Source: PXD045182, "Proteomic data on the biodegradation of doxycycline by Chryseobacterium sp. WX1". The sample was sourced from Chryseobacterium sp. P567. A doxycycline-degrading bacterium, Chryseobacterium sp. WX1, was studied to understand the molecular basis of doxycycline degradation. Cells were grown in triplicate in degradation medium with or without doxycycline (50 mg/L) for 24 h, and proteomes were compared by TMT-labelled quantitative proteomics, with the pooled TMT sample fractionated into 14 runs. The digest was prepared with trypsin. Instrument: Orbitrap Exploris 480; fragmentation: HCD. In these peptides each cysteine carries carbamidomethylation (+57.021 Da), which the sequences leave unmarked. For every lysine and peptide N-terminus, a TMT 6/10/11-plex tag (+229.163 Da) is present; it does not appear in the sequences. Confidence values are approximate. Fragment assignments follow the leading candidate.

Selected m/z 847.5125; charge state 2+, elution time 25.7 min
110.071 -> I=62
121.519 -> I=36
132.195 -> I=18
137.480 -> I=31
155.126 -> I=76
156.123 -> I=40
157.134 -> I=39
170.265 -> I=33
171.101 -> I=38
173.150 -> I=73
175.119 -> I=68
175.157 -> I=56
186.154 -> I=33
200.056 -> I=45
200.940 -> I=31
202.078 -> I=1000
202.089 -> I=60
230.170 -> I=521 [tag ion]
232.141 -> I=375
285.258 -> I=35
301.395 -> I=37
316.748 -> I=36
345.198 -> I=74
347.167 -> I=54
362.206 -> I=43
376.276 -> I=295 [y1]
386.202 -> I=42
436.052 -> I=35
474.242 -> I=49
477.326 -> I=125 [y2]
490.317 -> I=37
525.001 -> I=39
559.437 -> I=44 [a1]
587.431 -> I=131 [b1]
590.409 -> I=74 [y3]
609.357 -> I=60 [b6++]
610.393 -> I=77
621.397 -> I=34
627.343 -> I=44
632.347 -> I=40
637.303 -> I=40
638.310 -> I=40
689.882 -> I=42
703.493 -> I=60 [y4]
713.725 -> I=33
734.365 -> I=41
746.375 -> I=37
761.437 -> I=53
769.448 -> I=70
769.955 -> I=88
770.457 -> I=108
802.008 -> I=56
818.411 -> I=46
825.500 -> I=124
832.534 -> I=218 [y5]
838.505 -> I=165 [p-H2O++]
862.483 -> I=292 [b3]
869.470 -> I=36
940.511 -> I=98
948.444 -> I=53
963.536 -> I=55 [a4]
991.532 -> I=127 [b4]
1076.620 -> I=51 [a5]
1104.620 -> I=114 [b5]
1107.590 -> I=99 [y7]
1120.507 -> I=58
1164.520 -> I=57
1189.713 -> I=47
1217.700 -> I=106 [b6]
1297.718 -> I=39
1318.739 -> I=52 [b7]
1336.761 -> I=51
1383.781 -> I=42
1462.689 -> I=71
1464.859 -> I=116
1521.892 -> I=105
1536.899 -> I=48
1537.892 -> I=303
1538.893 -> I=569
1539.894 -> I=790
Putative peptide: KCDELLTK, probability 98%
Chemical formula: C66[13C]12H135N14[15N]3O21S
Monoisotopic mass: 1693.0053 Da
Mass error: +3.0 ppm
Precursor neutral mass: 1693.010 Da
Order not shown by the fragments: C2-D3